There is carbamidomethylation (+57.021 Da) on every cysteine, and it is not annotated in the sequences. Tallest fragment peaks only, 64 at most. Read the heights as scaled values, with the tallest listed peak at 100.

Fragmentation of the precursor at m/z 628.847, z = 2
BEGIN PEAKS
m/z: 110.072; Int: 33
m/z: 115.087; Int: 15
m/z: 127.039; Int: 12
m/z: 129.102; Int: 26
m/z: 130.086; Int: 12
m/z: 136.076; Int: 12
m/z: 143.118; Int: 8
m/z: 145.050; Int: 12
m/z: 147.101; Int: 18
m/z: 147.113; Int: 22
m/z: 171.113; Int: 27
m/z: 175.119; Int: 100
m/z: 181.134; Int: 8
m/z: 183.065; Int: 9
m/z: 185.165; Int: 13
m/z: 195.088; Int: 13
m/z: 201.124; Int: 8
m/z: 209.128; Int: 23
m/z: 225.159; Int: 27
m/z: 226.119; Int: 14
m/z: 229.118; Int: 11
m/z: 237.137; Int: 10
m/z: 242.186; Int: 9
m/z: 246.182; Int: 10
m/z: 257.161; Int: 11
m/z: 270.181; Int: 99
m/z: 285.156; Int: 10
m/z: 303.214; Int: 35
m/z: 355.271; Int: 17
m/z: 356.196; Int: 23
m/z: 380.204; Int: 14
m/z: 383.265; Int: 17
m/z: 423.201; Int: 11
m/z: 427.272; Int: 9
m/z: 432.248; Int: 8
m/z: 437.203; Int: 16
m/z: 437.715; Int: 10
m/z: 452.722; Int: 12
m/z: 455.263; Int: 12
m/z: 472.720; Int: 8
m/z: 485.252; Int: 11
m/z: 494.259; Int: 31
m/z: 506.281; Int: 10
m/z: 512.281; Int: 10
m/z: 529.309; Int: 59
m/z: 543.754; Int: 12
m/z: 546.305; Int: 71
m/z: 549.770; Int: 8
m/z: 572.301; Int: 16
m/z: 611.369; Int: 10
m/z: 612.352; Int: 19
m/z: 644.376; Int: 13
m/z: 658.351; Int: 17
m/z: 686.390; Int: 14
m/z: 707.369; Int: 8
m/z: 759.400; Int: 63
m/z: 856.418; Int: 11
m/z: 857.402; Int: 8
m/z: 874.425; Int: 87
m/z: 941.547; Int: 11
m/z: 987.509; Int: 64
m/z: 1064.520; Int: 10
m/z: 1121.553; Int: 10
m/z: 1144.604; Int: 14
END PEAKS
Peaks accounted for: 175.119: y1; 303.214: y2; 529.309: y4; 658.351: y5; 759.400: y6; 380.204: y6 2+; 874.425: y7; 437.715: y7 2+; 987.509: y8; 494.259: y8 2+; 572.301: y10 2+; 171.113: b2; 270.181: b3; 383.265: b4; 512.281: y4-NH3; 856.418: y7-H2O; 857.402: y7-NH3; 485.252: y8-H2O 2+; 143.118: a2; 242.186: a3; 355.271: a4; 201.124: int(LD-CO); 229.118: int(LD)
Ranked matches:
1) LGVLDTEPEKR [secure, 99%]
Molecular formula: C54H93N15O19
Intensity explained: 54%
Bonds covered: 9 of 10
Protein: Protein kinase domain-containing protein (CHLRE_17g739250v5, A0A2K3CRL8)
Order not shown by the fragments: P8-E9

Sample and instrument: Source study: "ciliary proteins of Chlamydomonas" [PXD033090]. Sample from Chlamydomonas reinhardtii. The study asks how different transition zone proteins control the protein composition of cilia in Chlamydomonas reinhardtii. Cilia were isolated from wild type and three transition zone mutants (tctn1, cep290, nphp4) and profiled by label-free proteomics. Protease for the digest: trypsin. Tandem mass spectra were obtained on Q Exactive HF by means of HCD fragmentation.